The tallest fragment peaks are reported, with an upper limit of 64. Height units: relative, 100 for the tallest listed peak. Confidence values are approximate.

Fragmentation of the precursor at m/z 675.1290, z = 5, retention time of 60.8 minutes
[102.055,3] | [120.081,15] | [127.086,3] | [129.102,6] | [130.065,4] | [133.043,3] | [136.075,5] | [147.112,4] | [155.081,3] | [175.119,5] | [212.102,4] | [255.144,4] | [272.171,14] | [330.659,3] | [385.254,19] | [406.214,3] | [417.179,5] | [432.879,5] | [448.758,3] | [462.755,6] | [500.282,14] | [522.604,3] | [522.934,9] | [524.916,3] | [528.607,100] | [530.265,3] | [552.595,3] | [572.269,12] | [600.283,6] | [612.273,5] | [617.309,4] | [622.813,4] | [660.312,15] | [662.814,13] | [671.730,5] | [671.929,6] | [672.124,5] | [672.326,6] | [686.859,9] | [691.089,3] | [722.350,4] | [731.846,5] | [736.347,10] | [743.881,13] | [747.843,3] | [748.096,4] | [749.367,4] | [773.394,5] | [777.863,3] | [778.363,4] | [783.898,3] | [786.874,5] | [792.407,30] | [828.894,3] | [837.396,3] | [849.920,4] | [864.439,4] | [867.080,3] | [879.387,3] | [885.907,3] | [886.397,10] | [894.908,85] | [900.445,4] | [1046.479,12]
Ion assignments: y12³⁺ 528.607, b14²⁺ 894.908, y12²⁺ 792.407, y3 385.254, immonium F 120.081, y5 660.312, y4 500.282, y2 272.171, y11²⁺ 743.881, b10²⁺ 662.814, b11²⁺ 736.347, b14-NH3²⁺ 886.397, y10²⁺ 686.859, y1 175.119, b5 612.273, b12²⁺ 786.874, y6 773.394, y14²⁺ 900.445, y9²⁺ 622.813, y13²⁺ 849.920, b2 212.102, b12-NH3²⁺ 778.363, y2-NH3 255.144, y12-NH3²⁺ 783.898, immonium C(cam) 133.043, immonium E 102.055, b12³⁺ 524.916, b12-H2O²⁺ 777.863, b13²⁺ 837.396, y5²⁺ 330.659, b14-H2O²⁺ 885.907, b20³⁺ 867.080
Putative peptide: NPDRELRPWC(cam)FTTDPNKRWELC(cam)DIPR
Confidence: high, 99%
Modifications: carbamidomethylation on C10 and carbamidomethylation on C22
Chemical formula: C147H223N45O43S2
Calculated monoisotopic mass: 3370.6088 Da
Explained intensity: 73%
Cleavages seen: 16 of 25
From protein: Plasminogen (PLG, P00747)
Order not fixed by the main ion series: N1-P2, D3-E5, L6-C10, R18-E20

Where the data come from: Species of origin: Homo sapiens. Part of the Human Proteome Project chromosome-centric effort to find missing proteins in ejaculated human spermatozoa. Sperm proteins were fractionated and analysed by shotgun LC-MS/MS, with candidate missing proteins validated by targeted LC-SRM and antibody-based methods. Experimental condition: material: ejaculated spermatozoa. Protease used: trypsin. Fragmented using HCD.